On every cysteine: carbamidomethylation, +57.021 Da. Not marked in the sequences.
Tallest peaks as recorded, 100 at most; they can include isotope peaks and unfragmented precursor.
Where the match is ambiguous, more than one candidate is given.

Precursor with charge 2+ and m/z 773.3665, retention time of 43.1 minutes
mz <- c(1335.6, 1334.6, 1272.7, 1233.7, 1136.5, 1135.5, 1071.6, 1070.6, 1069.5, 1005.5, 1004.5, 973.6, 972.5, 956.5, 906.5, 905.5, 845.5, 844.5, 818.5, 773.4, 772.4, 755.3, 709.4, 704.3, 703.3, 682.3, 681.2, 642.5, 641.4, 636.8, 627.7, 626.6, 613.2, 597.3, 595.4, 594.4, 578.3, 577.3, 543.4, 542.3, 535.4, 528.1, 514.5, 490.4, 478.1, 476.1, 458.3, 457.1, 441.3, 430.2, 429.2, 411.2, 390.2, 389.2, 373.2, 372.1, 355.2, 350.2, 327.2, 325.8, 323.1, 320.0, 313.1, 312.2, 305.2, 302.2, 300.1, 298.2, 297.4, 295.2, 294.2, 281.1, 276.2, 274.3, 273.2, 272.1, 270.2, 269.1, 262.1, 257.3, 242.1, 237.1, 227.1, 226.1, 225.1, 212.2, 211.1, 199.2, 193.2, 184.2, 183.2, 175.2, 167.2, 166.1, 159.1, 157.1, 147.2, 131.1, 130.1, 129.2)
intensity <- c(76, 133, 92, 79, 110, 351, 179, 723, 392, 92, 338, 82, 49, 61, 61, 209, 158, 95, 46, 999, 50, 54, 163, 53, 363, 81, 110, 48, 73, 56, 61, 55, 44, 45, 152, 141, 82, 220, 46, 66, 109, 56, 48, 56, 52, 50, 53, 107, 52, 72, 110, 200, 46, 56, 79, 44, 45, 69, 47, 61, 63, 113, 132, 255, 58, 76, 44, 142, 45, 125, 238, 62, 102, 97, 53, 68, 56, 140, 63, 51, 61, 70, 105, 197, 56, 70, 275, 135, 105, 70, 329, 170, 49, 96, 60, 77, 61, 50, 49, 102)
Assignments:
y1: 175.2
y3: 373.2
y6: 703.3
y7: 818.5
y8: 905.5
y9: 1004.5
y10: 1135.5
y11: 1272.7
b3: 411.2
b5: 641.4
y1-H2O: 157.1
y2-NH3: 257.3
y3-H2O: 355.2
a5: 613.2
y2 or b2: 274.3
imm(W): 159.1
y6 isotope: 704.3
y8 isotope: 906.5
y9 isotope: 1005.5
y10 isotope: 1136.5
Candidate sequences:
  ICHMVSDGSWVVR (firm, 99%)
Formula: C66H104N20O19S2 | Monoisotopic mass: 1544.7228 Da | Matched intensity: 22% | Cleavages seen: 8 of 12 | From protein: Integrator complex subunit 4 (INTS4, Q96HW7) | Protein's organism: Homo sapiens | Order not shown by the fragments: I1-C2, G8-W10

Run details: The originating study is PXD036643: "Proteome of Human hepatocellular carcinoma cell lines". Organism: Homo sapiens. Sample details: run type: fraction series; strain: HCCLM3; material: cultured cells; health: hepatocellular carcinoma; medium: DMEM with 10% fetal bovine serum; extract: whole-cell lysate tryptic peptides, high-pH reversed-phase fractionated; fraction: 5. Digestion: trypsin. Instrument: Q Exactive HF, HCD. Fragments were measured at unit resolution, so match them within 0.5 m/z.